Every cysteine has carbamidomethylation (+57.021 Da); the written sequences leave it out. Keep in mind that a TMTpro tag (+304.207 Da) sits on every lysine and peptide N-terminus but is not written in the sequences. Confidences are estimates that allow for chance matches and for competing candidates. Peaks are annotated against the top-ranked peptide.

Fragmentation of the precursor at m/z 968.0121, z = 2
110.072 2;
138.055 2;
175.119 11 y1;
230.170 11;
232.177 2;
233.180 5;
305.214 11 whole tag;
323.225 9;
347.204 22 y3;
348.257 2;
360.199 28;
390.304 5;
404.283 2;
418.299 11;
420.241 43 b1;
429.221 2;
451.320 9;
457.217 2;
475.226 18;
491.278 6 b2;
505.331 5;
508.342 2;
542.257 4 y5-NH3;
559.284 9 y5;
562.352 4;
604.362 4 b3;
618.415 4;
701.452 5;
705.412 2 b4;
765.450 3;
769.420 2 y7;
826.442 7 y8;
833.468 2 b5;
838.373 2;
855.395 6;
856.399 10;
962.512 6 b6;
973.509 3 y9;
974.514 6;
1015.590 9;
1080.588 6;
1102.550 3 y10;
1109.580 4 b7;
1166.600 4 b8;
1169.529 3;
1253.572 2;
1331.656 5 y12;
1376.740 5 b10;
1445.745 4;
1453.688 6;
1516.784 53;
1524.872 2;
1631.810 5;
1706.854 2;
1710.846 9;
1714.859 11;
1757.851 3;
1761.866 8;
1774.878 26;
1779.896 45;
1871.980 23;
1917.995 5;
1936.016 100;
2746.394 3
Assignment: N(+0.98)ALTQEFGPIPDTAR
How sure: 99%
Competing matches: none
Molecular formula: C79[13C]7H136N20[15N]2O28
Precursor mass error: +1.4 ppm
Matched intensity: 24%
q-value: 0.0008
Neutral mass: 1934.010 Da
Residues the ladder does not order: P9-I10, P11-D12, T13-A14

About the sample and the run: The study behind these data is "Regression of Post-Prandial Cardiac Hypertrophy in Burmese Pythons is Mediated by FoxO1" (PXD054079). Material from Python bivittatus was analysed. The sample: material: heart ventricle tissue; mixed: pooled feeding timepoints (TMT multiplex). The sample was digested using trypsin. The mass spectrometer used for acquisition was Q Exactive HF-X. Where isotope peaks gave a fragment's charge, it was converted to its singly charged m/z.